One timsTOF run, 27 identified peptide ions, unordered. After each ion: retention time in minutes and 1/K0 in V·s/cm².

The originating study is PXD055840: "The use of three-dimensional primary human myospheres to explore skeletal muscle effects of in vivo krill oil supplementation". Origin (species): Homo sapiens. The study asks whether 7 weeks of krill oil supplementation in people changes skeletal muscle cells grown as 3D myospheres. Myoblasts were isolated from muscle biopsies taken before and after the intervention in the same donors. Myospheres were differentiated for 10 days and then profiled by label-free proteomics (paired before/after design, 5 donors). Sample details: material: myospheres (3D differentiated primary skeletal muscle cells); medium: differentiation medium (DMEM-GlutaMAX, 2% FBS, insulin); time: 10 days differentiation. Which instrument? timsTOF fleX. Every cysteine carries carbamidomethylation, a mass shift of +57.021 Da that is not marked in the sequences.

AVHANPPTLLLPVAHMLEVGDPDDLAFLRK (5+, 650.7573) RT 41.0 min; 1/K0 = 0.913
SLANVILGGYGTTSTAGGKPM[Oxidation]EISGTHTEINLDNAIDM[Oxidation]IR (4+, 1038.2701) RT 35.6 min; 1/K0 = 1.201
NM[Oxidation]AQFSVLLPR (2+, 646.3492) RT 31.5 min; 1/K0 = 0.926
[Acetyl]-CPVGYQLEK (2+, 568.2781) RT 19.1 min; 1/K0 = 0.873
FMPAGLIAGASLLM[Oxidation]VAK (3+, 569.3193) RT 41.7 min; 1/K0 = 0.903
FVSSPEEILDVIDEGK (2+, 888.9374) RT 26.7 min; 1/K0 = 1.071
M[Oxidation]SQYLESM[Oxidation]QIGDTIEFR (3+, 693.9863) RT 30.6 min; 1/K0 = 0.922
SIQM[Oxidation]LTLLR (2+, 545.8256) RT 29.4 min; 1/K0 = 0.853
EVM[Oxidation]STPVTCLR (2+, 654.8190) RT 17.9 min; 1/K0 = 0.910
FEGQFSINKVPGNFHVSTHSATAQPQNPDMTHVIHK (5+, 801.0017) RT 24.1 min; 1/K0 = 1.038
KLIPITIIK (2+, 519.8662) RT 27.7 min; 1/K0 = 0.854
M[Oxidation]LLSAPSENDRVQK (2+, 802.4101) RT 25.2 min; 1/K0 = 1.025
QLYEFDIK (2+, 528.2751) RT 28.0 min; 1/K0 = 0.861
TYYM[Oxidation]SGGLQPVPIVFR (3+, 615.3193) RT 34.7 min; 1/K0 = 0.888
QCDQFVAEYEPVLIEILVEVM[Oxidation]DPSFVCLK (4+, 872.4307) RT 42.2 min; 1/K0 = 1.063
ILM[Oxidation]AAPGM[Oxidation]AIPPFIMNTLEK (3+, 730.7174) RT 40.8 min; 1/K0 = 0.887
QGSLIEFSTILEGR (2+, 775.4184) RT 38.6 min; 1/K0 = 1.024
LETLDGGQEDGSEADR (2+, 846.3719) RT 14.0 min; 1/K0 = 1.004
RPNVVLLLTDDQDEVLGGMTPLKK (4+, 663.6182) RT 35.1 min; 1/K0 = 0.939
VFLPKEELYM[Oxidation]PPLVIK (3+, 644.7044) RT 33.1 min; 1/K0 = 0.953
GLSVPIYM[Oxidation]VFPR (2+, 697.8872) RT 36.1 min; 1/K0 = 0.968
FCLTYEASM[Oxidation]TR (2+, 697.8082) RT 23.9 min; 1/K0 = 0.940
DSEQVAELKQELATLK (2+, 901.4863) RT 33.2 min; 1/K0 = 1.167
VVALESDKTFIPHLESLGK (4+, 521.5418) RT 30.8 min; 1/K0 = 0.860
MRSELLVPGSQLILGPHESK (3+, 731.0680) RT 39.6 min; 1/K0 = 0.869
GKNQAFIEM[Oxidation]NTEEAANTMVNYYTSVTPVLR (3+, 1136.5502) RT 37.5 min; 1/K0 = 1.091
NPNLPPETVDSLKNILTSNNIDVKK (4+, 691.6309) RT 33.9 min; 1/K0 = 0.920